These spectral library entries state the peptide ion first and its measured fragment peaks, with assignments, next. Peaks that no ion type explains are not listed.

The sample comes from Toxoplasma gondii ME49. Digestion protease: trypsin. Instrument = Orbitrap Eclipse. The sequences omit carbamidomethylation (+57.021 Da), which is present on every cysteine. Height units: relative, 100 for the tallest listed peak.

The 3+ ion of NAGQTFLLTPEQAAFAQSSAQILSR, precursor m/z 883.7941
(120.080,53) F immonium|(175.118,29) y1|(186.088,17) b2|(227.103,22) internal-PE|(262.152,25) y2|(355.161,58) internal-PEQ|(426.201,23) internal-PEQA|(488.320,23) y4|(687.414,27) y6|(774.448,64) y7|
(828.433,28) b8-NH3|(845.450,23) b8|(861.476,94) y8|(928.486,26) b9-H2O|(989.537,100) y9|(1060.572,98) y10|(1207.643,83) y11|(1278.678,36) y12|(1349.710,25) y13
Probability correct: 99%

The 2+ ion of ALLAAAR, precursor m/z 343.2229
(86.096,100) L/I immonium|(112.087,4) R-NH3 immonium|(115.087,11) internal-AA-CO|(143.082,10) internal-AA|(157.134,63) a2|(158.093,11) y1-NH3|(175.119,34) y1|(185.129,25) b2|(199.181,4) internal-LL-CO|(214.119,3) internal-AAA|
(227.176,1) internal-LL|(229.130,14) y2-NH3|(246.156,3) y2|(256.166,7) internal-LAA|(298.212,1) b3|(300.167,8) y3-NH3|(317.194,15) y3|(371.205,5) y4-NH3|(388.231,45) y4|(484.289,3) y5-NH3|
(501.315,53) y5|(614.398,2) y6
Probability correct: 99%